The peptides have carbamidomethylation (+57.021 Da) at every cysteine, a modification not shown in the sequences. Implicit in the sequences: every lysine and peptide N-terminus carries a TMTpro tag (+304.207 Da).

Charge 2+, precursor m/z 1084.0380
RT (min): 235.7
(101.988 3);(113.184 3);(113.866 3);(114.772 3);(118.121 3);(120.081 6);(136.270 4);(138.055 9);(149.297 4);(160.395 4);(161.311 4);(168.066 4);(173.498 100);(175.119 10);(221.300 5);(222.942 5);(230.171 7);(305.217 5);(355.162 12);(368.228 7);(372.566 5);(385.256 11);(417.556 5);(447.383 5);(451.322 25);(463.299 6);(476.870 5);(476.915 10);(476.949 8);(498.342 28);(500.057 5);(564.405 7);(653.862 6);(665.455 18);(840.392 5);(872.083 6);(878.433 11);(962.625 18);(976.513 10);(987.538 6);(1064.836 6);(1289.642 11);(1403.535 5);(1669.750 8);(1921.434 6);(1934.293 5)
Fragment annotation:
120.08 imm. F
175.12 y1
305.22 intact tag
368.23 y3-NH3
385.26 y3
463.30 a1
498.34 y4
878.43 b5
976.51 y8
1289.64 y11
1669.75 b12
Putative peptide: WSGNEPTDEFSDLPLR - 0.90
Modified residues: only the fixed ones
Chemical formula: C90[13C]7H144N22[15N]2O32
Bonds covered: 5 of 15
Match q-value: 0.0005
Species: Mus musculus
Precursor neutral mass: 2166.061 Da

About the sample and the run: Sample source (organism): Mus musculus. Peptides were generated by digestion with trypsin. Fragmentation by HCD; spectra measured on Orbitrap Fusion.